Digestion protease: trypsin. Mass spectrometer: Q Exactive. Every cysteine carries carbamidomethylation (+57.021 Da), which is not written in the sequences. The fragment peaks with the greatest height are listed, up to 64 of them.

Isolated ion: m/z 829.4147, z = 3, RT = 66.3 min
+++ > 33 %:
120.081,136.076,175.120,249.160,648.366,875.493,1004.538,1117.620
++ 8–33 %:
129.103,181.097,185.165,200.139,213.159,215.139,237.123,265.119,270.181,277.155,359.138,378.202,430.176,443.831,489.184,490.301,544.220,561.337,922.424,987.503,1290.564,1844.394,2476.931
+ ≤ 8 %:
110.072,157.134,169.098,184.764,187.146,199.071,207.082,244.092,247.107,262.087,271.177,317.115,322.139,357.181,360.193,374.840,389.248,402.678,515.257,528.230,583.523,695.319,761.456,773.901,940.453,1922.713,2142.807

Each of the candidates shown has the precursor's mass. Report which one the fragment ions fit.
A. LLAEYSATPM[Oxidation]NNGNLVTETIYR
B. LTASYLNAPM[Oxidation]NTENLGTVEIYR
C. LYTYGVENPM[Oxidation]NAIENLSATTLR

Option C, LYTYGVENPM[Oxidation]NAIENLSATTLR.

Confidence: 99%
Ions assigned: 175.12 = y1, 389.25 = y3, 490.30 = y4, 561.34 = y5, 648.37 = y6, 761.46 = y7, 875.49 = y8, 1004.54 = y9, 1117.62 = y10, 773.90 = y14^2, 277.16 = b2, 378.20 = b3, 940.45 = b8, 271.18 = y2-NH3, 987.50 = y9-NH3, 360.19 = b3-H2O, 922.42 = b8-H2O, 249.16 = a2, 187.15 = int TL-CO, 215.14 = int TL, 237.12 = int YT-CO, 244.09 = int EN, 247.11 = int YT-H2O, 262.09 = int M[Oxidation]N, 265.12 = int YT, 322.14 = int TYG, 359.14 = int NPM[Oxidation], 430.18 = int PM[Oxidation]NA, 136.08 = imm Y